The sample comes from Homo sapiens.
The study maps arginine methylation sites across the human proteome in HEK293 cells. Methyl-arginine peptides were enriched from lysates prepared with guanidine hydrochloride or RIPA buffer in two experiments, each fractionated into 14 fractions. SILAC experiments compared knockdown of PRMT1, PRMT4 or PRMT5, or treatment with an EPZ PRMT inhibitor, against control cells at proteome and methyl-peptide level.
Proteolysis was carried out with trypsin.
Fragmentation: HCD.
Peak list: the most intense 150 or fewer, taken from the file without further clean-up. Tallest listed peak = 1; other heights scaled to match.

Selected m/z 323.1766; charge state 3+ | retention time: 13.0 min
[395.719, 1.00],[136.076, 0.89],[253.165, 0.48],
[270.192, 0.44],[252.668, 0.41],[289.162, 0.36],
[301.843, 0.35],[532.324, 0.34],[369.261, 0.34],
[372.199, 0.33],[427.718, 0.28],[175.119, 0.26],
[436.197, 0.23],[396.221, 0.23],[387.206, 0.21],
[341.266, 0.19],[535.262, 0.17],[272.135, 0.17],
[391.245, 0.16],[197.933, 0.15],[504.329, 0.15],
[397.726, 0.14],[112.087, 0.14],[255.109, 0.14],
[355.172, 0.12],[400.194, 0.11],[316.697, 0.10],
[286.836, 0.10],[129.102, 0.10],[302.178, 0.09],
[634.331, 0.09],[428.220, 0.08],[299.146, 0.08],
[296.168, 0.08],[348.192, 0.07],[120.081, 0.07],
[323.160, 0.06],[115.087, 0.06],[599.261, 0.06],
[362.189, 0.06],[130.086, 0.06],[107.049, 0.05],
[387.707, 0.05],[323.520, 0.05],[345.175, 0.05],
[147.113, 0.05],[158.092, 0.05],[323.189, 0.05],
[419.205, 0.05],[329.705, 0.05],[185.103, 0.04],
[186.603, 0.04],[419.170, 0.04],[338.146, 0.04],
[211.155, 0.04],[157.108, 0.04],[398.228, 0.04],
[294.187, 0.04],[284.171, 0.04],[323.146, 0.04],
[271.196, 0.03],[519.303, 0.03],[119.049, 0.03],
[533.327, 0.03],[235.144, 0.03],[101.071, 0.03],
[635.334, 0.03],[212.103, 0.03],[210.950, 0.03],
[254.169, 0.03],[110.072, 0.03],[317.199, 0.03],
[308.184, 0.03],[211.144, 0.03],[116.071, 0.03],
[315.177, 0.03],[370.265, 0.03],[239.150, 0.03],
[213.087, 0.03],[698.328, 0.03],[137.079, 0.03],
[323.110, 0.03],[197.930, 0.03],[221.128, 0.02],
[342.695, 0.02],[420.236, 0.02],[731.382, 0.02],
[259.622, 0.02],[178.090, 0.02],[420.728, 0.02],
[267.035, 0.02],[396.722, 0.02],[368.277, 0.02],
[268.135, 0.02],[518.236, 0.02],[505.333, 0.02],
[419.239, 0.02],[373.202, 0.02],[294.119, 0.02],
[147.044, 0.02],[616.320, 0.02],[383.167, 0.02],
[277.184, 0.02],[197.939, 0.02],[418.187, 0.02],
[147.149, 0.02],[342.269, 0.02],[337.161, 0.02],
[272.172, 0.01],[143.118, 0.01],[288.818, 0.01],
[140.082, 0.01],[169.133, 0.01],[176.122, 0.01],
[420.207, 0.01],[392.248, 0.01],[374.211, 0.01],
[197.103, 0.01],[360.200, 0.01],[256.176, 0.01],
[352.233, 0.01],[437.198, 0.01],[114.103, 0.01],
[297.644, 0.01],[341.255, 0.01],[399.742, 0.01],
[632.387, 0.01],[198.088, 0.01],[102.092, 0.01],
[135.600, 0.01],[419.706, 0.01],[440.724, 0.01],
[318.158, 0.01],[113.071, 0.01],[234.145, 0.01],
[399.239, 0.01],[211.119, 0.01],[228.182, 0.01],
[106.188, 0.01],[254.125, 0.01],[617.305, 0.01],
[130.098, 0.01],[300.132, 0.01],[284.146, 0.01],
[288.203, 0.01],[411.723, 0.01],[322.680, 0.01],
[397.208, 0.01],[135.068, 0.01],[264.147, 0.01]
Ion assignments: 112.087 is imm R-NH3 | 135.600 is b2++ | 136.076 is imm Y | 137.079 is imm Y isotope | 157.108 is y1-H2O+ | 158.092 is y1-NH3+ | 175.119 is y1+ | 176.122 is y1+ isotope | 228.182 is internal RV-CO | 253.165 is b2-NH3+ | 254.169 is b2-NH3+ isotope | 256.176 is internal RV | 268.135 is y4-CH4SO++ | 270.192 is b2+ | 271.196 is b2+ isotope | 272.135 is y2-NH3+ | 289.162 is y2+ | 300.132 is y4++ | 301.843 is parent-CH4SO+++ | 302.178 is parent-CH4SO+++ isotope | 341.266 is a3+ | 342.269 is a3+ isotope | 352.233 is b3-NH3+ | 369.261 is b3+ | 370.265 is b3+ isotope | 372.199 is y3-CH4SO+ | 373.202 is y3-CH4SO+ isotope | 395.719 is y6-CH4SO++ | 396.221 is y6-CH4SO++ isotope | 396.722 is y6-CH4SO++ 2nd isotope | 397.208 is b6++ | 418.187 is y3-H2O+ | 419.170 is y3-NH3+ | 419.205 is y6-NH3++ | 419.239 is internal RVY | 419.706 is y6-NH3++ isotope | 427.718 is y6++ | 428.220 is y6++ isotope | 436.197 is y3+ | 437.198 is y3+ isotope | 504.329 is a4+ | 505.333 is a4+ isotope | 532.324 is b4+ | 533.327 is b4+ isotope | 535.262 is y4-CH4SO+ | 599.261 is y4+ | 634.331 is y5-CH4SO+ | 635.334 is y5-CH4SO+ isotope | 698.328 is y5+
What it could be:
1) IRVYM[Oxidation]NR	99%
Modifications: oxidation on M5; Formula: C41H70N14O11S; Precursor mass error: +1.1 ppm; Bond coverage: 6 of 6; Organism: Homo sapiens; Measured neutral mass: 966.508 Da